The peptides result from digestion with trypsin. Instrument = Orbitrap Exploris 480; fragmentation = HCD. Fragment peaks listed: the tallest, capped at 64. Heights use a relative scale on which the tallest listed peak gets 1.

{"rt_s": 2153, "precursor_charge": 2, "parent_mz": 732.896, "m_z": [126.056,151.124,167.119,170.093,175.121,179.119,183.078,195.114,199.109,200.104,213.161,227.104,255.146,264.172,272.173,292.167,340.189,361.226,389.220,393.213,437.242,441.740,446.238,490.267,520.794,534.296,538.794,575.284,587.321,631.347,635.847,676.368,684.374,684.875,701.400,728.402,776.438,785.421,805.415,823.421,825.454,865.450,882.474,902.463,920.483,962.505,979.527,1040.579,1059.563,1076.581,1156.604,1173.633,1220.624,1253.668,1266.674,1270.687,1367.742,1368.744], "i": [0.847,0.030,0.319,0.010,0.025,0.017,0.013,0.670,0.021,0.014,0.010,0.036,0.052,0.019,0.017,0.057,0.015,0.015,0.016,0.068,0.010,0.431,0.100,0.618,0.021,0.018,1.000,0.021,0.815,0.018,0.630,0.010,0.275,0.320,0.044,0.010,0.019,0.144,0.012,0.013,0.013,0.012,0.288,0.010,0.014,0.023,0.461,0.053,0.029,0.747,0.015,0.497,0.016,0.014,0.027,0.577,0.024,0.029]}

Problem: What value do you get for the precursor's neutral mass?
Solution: 1463.777 Da, calculated as (m/z − 1.00728) × 2.

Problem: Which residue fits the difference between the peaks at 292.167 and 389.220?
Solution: For a gap of 97.053, the match is proline (P), with residue mass 97.053.

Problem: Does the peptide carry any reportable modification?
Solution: Modifications to report: none.

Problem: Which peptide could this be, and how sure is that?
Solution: PPPPPPPPLESSPR
Assignment confidence: 0.99

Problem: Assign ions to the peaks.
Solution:
167.119 a2
175.121 y1
195.114 b2
255.146 y2-NH3
264.172 a3
272.173 y2
292.167 b3
340.189 internal PLE
361.226 a4
389.220 b4
393.213 y7++
437.242 internal PPLE
441.740 y8++
446.238 y4
490.267 y9++
534.296 internal PPPLE
538.794 y10++
575.284 y5
587.321 y11++
631.347 internal PPPPLE
635.847 y12++
684.374 y13++
684.875 y13++ isotope
785.421 y7
865.450 y8-NH3
882.474 y8
962.505 y9-NH3
979.527 y9
1059.563 y10-NH3
1076.581 y10
1156.604 y11-NH3
1173.633 y11
1253.668 y12-NH3
1270.687 y12
1367.742 y13
1368.744 y13 isotope